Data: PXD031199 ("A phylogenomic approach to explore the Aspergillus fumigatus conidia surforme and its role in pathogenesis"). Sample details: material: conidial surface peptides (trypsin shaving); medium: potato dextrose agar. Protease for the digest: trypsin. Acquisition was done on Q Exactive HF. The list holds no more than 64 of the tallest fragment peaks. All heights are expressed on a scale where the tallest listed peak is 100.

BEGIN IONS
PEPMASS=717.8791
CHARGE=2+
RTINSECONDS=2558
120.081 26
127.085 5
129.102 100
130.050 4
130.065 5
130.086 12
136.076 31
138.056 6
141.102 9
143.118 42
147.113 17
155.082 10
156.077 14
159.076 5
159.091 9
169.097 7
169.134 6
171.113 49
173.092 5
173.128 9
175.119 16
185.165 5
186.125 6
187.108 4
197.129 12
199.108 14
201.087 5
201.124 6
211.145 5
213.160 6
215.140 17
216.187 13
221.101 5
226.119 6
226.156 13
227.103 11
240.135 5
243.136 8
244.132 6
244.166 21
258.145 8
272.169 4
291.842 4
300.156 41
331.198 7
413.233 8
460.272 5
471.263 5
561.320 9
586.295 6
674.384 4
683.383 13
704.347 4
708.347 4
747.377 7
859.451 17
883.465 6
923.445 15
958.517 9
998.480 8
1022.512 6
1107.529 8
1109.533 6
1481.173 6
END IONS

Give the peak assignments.
y1 = 147.113 | y4 = 460.272 | y5 = 561.320 | y6 = 708.347 | y8 = 923.445 | y9 = 1022.512 | b2 = 171.113 | b3 = 300.156 | b4 = 413.233 | y1-H2O = 129.102 | y1-NH3 = 130.086 | y2-H2O = 258.145 | y8-CH4SO = 859.451 | y9-CH4SO = 958.517 | a2 = 143.118

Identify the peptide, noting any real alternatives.
AVEIVSQM[Oxidation]TLAEK
P(correct): 99%
Next best: none